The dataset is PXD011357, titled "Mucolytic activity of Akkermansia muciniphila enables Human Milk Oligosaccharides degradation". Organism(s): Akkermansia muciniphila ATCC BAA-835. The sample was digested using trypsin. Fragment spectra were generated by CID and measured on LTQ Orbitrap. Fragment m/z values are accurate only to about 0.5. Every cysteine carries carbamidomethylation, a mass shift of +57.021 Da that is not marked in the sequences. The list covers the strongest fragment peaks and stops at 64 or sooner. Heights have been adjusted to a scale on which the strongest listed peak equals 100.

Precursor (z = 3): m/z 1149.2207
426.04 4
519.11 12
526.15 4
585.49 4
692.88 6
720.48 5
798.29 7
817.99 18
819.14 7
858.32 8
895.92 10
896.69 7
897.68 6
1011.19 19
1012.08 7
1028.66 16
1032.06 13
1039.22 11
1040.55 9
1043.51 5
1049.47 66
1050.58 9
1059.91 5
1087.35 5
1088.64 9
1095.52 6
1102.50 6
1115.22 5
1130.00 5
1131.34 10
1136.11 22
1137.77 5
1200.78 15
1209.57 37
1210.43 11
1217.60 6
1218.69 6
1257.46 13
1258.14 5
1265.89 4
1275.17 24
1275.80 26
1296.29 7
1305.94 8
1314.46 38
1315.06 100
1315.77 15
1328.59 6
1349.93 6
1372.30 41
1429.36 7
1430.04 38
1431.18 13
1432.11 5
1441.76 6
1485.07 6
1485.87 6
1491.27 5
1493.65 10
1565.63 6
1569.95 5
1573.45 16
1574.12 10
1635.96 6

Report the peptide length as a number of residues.
30 amino acid residues.

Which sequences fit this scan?
- WICQDDPIEPDCYALQLATSTGINVSHSVR | very likely, 90%

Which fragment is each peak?
* 798.29 = y7
* 817.99 = b6
* 819.14 = b6 13C
* 1011.19 = b8-NH3
* 1012.08 = b8-NH3 13C
* 1039.22 = y19++
* 1049.47 = y28+++
* 1136.11 = y21-H2O++
* 1200.78 = y22-H2O++ or y22-NH3++
* 1209.57 = y22++
* 1257.46 = y12
* 1265.89 = y23++
* 1305.94 = y24-H2O++ or y24-NH3++
* 1315.06 = y24++
* 1315.77 = b23-H2O++
* 1328.59 = y13
* 1372.30 = y25++
* 1430.04 = y26++
* 1441.76 = y14
* 1493.65 = y27++
* 1573.45 = y28++

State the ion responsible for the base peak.
It is y24++ at m/z 1315.06: the last 24 residues (PIEPDCYALQLATSTGINVSHSVR), charge 2+.